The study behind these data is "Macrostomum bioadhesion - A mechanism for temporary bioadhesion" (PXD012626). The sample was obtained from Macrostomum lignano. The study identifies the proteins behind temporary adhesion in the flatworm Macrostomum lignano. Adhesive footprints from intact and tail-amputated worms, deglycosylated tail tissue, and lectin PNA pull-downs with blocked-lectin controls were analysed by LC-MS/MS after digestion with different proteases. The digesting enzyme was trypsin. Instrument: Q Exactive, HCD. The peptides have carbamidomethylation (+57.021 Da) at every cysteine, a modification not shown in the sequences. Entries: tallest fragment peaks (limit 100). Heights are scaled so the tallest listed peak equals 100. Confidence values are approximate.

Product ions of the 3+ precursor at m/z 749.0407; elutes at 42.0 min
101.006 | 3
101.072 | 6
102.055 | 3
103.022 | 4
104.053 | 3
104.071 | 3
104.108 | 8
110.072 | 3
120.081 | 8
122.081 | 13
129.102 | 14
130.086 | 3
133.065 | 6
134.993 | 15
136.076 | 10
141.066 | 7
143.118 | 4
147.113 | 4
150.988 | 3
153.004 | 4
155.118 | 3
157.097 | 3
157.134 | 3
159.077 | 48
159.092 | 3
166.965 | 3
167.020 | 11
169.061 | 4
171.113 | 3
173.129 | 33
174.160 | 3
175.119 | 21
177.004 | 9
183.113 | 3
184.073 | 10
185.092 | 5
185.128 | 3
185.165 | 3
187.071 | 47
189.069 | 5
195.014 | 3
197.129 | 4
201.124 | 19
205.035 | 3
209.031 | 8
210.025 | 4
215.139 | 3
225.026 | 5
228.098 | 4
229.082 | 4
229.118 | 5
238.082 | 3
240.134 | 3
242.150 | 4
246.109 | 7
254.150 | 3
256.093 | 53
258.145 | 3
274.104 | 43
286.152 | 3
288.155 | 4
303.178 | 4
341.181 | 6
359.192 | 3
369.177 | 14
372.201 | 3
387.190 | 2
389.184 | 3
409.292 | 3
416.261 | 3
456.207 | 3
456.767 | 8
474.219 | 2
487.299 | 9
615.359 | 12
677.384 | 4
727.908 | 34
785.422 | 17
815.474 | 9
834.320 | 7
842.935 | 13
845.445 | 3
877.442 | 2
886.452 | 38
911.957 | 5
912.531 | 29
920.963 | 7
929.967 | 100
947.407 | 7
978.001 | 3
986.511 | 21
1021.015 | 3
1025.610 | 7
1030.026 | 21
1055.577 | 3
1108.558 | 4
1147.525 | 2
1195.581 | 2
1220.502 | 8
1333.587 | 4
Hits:
1. DASLSSDDTGRDLPSIQALQR (0.99)
PTMs: none
Molecular formula: C91H153N29O37
Stretches of unproven order: D1-A2, G10-D12, S15-I16
Explained peaks: 101.072 (immonium Q) | 157.097 (PS-CO internal) | 157.134 (AL-CO internal) | 159.077 (a2) | 169.061 (b2-H2O) | 173.129 (SL-CO internal) | 175.119 (y1) | 183.113 (SL-H2O internal) | 185.092 (PS internal) | 185.128 (AL internal) | 187.071 (b2) | 201.124 (SL internal) | 229.118 (DL internal) | 242.150 (IQ internal) | 246.109 (a3) | 256.093 (b3-H2O) | 274.104 (b3) | 286.152 (y2-NH3) | 288.155 (SLS internal) | 303.178 (y2) | 359.192 (a4) | 369.177 (b4-H2O) | 387.190 (b4) | 416.261 (y3) | 456.207 (b5-H2O) | 456.767 (y8++) | 474.219 (b5) | 487.299 (y4) | 615.359 (y5) | 677.384 (y12++) | 727.908 (y13++) | 785.422 (y14++) | 815.474 (y7) | 842.935 (y15++) | 877.442 (y16-H2O++) | 886.452 (y16++) | 912.531 (y8) | 920.963 (y17-H2O++) | 929.967 (y17++) | 978.001 (y18-NH3++) | 986.511 (y18++) | 1021.015 (y19-H2O++) | 1025.610 (y9) | 1030.026 (y19++) | 1220.502 (b12) | 1333.587 (b13)